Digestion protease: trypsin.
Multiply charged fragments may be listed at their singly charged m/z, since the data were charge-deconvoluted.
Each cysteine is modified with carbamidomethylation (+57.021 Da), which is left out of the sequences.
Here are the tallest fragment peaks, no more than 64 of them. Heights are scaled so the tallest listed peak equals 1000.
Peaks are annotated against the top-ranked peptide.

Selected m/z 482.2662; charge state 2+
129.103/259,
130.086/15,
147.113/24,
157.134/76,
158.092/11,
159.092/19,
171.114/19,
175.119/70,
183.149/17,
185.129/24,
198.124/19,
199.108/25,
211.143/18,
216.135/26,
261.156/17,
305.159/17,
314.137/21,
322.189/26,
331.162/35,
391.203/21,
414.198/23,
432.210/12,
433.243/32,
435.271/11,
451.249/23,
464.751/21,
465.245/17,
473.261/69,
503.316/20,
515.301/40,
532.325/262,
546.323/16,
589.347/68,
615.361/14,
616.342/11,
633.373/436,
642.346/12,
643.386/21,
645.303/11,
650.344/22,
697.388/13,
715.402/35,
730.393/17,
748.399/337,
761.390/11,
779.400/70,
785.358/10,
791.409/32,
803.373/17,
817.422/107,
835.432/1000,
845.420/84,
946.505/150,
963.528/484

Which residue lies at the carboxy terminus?
Arginine, R.

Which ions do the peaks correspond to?
ion	m/z
y1	175.119
y2	322.189
y3	435.271
y4	532.325
y5	633.373
y6	748.399
y7	835.432
b2	216.135
b3	331.162
b4	432.210
b6	642.346
y1-NH3	158.092
y2-NH3	305.159
y4-NH3	515.301
y5-H2O	615.361
y5-NH3	616.342
y6-H2O	730.393
y7-H2O	817.422
b2-H2O	198.124
b2-NH3	199.108
b3-NH3	314.137
b4-H2O	414.198
precursor-H2O++	473.261
precursor	963.528
int PL-CO	183.149
int PL	211.143

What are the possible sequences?
1) KSDTPLFR, probability 0.99